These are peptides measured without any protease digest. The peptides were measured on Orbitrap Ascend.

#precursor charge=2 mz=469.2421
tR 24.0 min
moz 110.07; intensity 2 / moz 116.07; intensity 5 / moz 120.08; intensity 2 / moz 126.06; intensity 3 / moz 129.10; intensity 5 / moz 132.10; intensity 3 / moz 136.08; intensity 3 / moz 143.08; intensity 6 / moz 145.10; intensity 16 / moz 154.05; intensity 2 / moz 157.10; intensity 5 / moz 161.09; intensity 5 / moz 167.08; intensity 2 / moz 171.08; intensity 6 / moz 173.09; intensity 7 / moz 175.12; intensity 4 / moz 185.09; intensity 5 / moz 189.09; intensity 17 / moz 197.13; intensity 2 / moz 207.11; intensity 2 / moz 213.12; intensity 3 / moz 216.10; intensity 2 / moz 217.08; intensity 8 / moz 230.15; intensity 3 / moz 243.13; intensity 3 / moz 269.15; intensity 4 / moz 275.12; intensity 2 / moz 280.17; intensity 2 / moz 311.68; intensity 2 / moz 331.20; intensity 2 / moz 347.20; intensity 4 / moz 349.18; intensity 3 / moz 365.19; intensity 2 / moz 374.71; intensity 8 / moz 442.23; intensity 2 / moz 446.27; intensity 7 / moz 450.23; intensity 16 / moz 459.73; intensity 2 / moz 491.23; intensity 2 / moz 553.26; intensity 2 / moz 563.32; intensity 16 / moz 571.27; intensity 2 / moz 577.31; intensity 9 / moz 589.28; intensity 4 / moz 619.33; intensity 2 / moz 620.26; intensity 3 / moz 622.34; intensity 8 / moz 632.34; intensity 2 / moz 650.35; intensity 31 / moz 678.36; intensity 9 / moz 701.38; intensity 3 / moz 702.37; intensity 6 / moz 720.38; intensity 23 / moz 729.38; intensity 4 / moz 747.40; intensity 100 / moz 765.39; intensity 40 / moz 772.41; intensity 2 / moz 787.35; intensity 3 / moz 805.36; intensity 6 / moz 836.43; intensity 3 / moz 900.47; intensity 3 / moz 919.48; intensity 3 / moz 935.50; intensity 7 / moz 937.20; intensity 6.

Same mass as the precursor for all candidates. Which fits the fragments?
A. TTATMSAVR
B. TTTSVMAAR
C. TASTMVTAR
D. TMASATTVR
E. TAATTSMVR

C

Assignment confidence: very strong, 98%
Interpreted peaks:
145.10	a2
173.09	b2
175.12	y1
347.20	y3
446.27	y4
577.31	y5
678.36	y6
765.39	y7
836.43	y8